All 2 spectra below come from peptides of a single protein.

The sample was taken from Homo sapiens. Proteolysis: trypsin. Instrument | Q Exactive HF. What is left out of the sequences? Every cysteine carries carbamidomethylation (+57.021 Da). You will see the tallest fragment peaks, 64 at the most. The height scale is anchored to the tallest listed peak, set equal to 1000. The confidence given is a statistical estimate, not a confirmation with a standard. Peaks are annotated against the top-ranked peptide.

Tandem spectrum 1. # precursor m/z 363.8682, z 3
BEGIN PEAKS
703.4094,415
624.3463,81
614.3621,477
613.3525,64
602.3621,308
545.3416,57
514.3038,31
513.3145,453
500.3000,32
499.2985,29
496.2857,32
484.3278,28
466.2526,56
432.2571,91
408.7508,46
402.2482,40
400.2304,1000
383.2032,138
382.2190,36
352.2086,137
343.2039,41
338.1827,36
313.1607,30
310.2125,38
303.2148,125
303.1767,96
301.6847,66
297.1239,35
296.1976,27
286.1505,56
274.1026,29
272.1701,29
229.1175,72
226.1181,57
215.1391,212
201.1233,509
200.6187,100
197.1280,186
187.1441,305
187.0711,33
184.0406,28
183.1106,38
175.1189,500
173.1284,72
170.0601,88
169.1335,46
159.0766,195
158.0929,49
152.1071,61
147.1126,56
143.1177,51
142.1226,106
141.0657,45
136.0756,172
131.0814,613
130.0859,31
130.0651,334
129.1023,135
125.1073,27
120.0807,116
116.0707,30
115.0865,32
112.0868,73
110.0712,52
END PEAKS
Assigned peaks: 112.0868 -> imm R-NH3, 131.0814 -> a2, 141.0657 -> b2-H2O, 158.0929 -> y1-NH3, 159.0766 -> b2, 175.1189 -> y1, 187.0711 -> int(AD), 187.1441 -> int(LT-CO), 197.1280 -> int(LT-H2O), 201.1233 -> int(DL-CO), 215.1391 -> int(LT), 229.1175 -> int(DL), 274.1026 -> b3, 301.6847 -> y5^2, 303.2148 -> y2, 343.2039 -> y6-H2O^2, 352.2086 -> y6^2, 408.7508 -> y7^2, 432.2571 -> y3, 545.3416 -> y4, 602.3621 -> y5, 703.4094 -> y6
Match: SADLTGLEKR - confident

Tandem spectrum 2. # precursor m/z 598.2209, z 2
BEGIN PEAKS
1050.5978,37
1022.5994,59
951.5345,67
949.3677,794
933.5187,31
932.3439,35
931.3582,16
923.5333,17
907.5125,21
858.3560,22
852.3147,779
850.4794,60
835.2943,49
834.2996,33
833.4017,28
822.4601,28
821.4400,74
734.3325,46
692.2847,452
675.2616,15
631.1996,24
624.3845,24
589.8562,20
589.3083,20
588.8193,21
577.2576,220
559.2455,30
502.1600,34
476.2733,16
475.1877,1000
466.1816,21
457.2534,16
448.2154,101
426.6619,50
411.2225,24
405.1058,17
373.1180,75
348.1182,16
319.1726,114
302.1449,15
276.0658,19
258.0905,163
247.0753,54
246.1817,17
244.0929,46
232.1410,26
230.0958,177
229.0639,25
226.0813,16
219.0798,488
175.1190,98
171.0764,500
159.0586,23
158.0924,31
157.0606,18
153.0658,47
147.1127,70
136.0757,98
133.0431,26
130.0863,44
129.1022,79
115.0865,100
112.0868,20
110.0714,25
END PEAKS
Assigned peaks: 112.0868 -> imm R-NH3, 133.0431 -> imm C(cam), 158.0924 -> y1-NH3, 175.1190 -> y1, 219.0798 -> a2, 229.0639 -> b2-H2O, 230.0958 -> int(PC-CO), 232.1410 -> y2, 247.0753 -> b2, 258.0905 -> int(PC), 276.0658 -> int(CD), 302.1449 -> y3-NH3, 319.1726 -> y3, 373.1180 -> int(PCD), 405.1058 -> int(CDE), 426.6619 -> y7^2, 448.2154 -> y4, 466.1816 -> y8-H2O^2, 475.1877 -> y8^2, 502.1600 -> int(PCDE), 559.2455 -> y5-H2O, 577.2576 -> y5, 631.1996 -> int(PCDEE), 675.2616 -> y6-NH3, 692.2847 -> y6, 834.2996 -> y7-H2O, 835.2943 -> y7-NH3, 852.3147 -> y7, 931.3582 -> y8-H2O, 932.3439 -> y8-NH3, 949.3677 -> y8
Match: DMPCDEESGR - confident

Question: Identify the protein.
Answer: Laminin subunit beta-3 (LAMB3, Q13751).

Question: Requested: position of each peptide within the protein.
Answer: DMPCDEESGR (441-450), SADLTGLEKR (1144-1153).

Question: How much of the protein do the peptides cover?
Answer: A total of 20 of 1172 residues (2%).